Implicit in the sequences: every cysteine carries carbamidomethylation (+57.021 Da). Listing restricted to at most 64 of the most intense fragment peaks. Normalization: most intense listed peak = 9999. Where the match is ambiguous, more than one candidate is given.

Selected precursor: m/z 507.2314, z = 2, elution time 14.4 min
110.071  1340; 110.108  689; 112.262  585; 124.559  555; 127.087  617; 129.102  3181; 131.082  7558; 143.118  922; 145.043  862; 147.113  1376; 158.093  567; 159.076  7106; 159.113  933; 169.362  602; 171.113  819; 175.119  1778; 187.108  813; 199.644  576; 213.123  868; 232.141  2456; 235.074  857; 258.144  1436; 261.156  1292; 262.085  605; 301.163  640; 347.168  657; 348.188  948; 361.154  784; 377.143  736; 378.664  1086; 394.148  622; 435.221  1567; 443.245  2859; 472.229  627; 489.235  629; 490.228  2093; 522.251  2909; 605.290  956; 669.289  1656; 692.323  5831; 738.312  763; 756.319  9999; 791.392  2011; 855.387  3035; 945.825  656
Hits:
1. SAVSM(ox)SSSNK (almost certain)
Mods: oxidation on M5; Molecular formula: C38H68N12O18S; Cleavages seen: 8 of 9; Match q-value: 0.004; Neutral mass: 1012.448 Da
Ions assigned: y1 = 147.113, y2 = 261.156, y3 = 348.188, y4 = 435.221, y5 = 522.251, y6 = 669.289, y7 = 756.319, y7²⁺ = 378.664, y8 = 855.387, b2 = 159.076, b3 = 258.144, y1-H2O = 129.102, y6-CH4SO = 605.290, y7-CH4SO = 692.323, y7-H2O = 738.312, y8-CH4SO = 791.392, a2 = 131.082, int. AV-CO = 143.118, int. VS-CO = 159.113, int. AV = 171.113, int. VS = 187.108, int. SM(ox) = 235.074

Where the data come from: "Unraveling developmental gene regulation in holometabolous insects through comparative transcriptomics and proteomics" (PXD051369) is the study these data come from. The sample was taken from Bombyx mori. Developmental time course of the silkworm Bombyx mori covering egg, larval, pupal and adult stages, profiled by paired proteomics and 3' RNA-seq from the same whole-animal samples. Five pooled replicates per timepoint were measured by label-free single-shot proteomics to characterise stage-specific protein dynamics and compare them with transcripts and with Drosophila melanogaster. Proteolytic enzyme: trypsin. Spectra from Orbitrap Exploris 480, fragmentation method HCD.